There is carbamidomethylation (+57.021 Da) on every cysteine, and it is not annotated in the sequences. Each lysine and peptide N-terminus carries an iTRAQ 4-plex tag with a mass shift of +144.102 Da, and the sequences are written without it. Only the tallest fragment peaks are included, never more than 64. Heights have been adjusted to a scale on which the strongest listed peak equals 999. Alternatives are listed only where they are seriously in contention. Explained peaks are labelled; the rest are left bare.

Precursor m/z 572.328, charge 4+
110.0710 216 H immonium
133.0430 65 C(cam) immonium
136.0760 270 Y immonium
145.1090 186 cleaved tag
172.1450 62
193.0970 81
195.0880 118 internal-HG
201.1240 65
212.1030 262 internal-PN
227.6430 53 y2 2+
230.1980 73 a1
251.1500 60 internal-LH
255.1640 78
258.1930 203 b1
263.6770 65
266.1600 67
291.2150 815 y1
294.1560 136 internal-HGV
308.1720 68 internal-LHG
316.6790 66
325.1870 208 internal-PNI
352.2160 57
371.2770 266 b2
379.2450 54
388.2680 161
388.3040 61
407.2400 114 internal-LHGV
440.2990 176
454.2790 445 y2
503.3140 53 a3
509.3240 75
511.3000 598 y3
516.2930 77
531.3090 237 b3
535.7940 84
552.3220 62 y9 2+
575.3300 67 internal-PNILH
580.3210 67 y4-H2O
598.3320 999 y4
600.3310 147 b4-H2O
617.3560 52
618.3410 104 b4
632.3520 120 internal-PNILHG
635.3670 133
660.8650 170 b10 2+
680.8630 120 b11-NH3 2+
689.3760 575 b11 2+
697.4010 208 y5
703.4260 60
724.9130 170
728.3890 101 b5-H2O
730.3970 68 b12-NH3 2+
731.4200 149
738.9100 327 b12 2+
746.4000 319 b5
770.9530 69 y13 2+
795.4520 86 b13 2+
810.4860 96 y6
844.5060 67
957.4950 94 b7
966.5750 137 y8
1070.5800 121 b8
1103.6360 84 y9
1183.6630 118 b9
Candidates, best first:
- IICSQPNILHGVIVSGYK (confidence 0.99)
Mods: only the fixed ones
Monoisotopic mass: 2285.2809 Da
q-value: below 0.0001
Precursor neutral mass: 2285.283 Da

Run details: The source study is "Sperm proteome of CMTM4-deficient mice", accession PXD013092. Derived from Mus musculus. Experimental condition: material: sperm; itraq mix: Cmtm4 knockout and wild type. The proteins were cleaved with trypsin. Spectra were acquired on Q Exactive.